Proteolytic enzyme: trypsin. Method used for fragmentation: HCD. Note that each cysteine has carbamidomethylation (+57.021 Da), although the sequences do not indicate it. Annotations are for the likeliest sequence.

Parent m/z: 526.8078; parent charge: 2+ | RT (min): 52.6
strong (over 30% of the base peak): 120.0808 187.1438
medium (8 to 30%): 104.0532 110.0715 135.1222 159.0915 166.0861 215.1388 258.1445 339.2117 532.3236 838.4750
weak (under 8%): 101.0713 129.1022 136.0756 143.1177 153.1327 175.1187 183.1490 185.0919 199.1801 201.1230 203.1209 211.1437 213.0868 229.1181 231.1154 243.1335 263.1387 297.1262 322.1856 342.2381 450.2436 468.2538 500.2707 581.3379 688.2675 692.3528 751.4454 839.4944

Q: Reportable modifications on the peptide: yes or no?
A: Yes. Present: a heavy SILAC label on K9.

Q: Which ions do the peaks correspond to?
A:
153.1327	y(1)
339.2117	y(2)
468.2538	y(3)
581.3379	y(4)
751.4454	y(6)
838.4750	y(7)
215.1388	b(2)
135.1222	y(1)-H2O
322.1856	y(2)-NH3
450.2436	y(3)-H2O
187.1438	a(2)
201.1230	internal LS
243.1335	internal LE
258.1445	internal LSG
159.0915	immonium W

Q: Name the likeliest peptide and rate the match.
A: TLSGLLEWK(+6.02) [99%]